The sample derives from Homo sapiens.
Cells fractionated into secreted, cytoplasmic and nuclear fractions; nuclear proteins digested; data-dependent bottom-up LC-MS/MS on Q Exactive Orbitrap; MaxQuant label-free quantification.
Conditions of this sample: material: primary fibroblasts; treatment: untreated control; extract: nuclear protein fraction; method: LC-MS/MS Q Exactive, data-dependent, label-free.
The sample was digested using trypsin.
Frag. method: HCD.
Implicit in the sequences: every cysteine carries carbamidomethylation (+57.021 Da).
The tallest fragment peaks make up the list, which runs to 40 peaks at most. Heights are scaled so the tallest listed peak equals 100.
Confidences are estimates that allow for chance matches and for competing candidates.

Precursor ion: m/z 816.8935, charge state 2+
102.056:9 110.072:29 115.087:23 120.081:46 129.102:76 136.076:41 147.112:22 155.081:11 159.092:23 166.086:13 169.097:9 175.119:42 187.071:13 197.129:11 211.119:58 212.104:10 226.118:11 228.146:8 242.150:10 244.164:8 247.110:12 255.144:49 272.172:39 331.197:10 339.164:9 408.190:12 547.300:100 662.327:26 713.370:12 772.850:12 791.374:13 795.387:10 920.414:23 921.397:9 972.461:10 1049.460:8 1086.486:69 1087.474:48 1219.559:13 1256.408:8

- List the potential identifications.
  ARWGLEEEDFQPR
Confidence: 99%

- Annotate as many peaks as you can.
  y1 at 175.12 | y2 at 272.17 | y4 at 547.30 | y5 at 662.33 | y6 at 791.37 | y7 at 920.41 | y8 at 1049.46 | y10 at 1219.56 | b2 at 228.15 | b6 at 713.37 | b9 at 1086.49 | y2-NH3 at 255.14 | b2-NH3 at 211.12 | internal-QP at 226.12 | Imm-E at 102.06 | Imm-F at 120.08 | Imm-W at 159.09

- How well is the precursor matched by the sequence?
  Error +2.0 ppm vs. calculated m/z 816.8919.

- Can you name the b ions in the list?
  b2, b6 and b9.